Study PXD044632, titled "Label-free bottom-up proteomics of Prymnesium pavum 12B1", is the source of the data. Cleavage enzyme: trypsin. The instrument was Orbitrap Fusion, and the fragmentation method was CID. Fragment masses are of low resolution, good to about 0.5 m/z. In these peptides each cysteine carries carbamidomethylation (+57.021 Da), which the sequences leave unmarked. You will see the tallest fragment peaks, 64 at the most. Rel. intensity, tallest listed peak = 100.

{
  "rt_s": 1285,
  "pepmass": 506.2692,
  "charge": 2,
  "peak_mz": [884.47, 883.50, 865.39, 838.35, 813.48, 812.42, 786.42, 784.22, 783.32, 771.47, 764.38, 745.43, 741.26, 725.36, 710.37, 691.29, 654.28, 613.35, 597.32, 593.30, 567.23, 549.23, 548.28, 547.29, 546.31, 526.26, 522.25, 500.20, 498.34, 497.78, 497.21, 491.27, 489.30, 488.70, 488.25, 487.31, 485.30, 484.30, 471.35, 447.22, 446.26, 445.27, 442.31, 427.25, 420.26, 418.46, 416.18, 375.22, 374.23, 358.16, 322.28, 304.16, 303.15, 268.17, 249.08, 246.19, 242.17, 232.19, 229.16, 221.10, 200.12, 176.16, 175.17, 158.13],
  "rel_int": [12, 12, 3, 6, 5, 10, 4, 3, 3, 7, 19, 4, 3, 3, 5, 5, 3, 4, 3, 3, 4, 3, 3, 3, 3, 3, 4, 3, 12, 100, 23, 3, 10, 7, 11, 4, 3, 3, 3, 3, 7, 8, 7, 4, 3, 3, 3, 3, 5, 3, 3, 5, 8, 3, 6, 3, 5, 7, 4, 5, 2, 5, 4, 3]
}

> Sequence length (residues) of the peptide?
Number of residues: 8.

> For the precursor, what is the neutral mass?
1010.524 Da; that is (m/z − 1.00728) times 2.

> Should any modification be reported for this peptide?
No.

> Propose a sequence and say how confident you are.
KAAQQYFR (high)

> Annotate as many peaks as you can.
158.13: y1-NH3, 175.17: y1, 200.12: b2, 322.28: y2, 497.21: p-H2O 2+, 613.35: y4, 812.42: y6, 813.48: y6 isotope, 883.50: y7

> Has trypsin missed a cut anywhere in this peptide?
Yes, 1: after K1.

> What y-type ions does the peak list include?
y1, y2, y4, y6 and y7.